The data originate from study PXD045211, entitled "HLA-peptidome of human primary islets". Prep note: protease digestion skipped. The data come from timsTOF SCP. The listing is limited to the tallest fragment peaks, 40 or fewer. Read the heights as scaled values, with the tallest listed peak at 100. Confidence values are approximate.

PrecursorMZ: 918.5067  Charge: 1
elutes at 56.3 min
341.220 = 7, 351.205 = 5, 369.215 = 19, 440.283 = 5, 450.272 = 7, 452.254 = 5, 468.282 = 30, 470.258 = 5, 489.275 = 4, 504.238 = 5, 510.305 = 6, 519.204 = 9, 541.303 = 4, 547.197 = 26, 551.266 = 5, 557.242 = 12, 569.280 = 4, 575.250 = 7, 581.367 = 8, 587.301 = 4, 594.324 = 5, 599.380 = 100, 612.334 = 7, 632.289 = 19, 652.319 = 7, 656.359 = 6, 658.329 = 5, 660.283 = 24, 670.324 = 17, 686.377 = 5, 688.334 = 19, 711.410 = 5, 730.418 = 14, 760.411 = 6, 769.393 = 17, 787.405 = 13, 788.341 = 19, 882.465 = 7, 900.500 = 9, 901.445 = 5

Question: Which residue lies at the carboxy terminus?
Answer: Leucine or isoleucine, L/I.

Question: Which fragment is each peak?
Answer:
  369.215 PGTL internal
  468.282 PGTLV internal
  557.242 b(6)-H2O
  575.250 b(6)
  581.367 y(6)-H2O
  599.380 y(6)
  670.324 b(7)-H2O
  688.334 b(7)
  730.418 y(7)
  769.393 b(8)-H2O
  787.405 b(8)

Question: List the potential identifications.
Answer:
  TSMPGTLVL	99%

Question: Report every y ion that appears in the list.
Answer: y6 and y7.

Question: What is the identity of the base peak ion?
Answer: Ion: y(6). m/z: 599.380. Corresponds to the last 6 residues (PGTLVL), charge 1+.

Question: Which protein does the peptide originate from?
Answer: Intermembrane lipid transfer protein VPS13B (VPS13B, Q7Z7G8), residues 1108 to 1116.

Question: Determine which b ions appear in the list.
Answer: b6, b7 and b8.